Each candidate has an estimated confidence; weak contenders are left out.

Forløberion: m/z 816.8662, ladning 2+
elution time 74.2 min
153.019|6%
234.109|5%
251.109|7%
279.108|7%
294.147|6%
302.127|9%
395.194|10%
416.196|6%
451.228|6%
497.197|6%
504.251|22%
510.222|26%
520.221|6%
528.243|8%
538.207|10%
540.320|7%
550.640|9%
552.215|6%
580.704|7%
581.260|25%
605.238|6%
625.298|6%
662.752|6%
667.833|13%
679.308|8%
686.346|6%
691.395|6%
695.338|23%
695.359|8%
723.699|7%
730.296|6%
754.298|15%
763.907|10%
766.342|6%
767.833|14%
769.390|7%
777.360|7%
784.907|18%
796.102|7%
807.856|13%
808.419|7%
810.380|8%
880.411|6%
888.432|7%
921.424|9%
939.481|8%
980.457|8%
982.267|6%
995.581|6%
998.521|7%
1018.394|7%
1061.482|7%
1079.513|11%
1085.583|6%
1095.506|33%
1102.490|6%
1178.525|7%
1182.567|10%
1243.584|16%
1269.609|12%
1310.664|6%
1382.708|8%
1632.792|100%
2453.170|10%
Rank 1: VC[Carbamidomethyl]MFSQWIADTM[Oxidation]K
Estimated probability: 99%
Could also be: none
Modified residues: carbamidomethylation on C2 and oxidation on M12
Elemental formula: C71H109N17O21S3
Theoretical neutral mass: 1631.7146 Da
Precursor error: +2.0 ppm
Share of listed intensity explained: 19%
Bond coverage: 6 of 12
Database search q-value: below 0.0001
Ions assigned: 294.15 is y2 | 395.19 is y3 | 510.22 is y4 | 538.21 is b4 | 581.26 is y5 | 807.86 is precursor-H2O²⁺ | 880.41 is y7 | 1095.51 is y9

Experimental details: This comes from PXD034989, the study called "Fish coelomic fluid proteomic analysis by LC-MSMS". Proteins were cut into peptides with trypsin. The instrument was timsTOF Pro.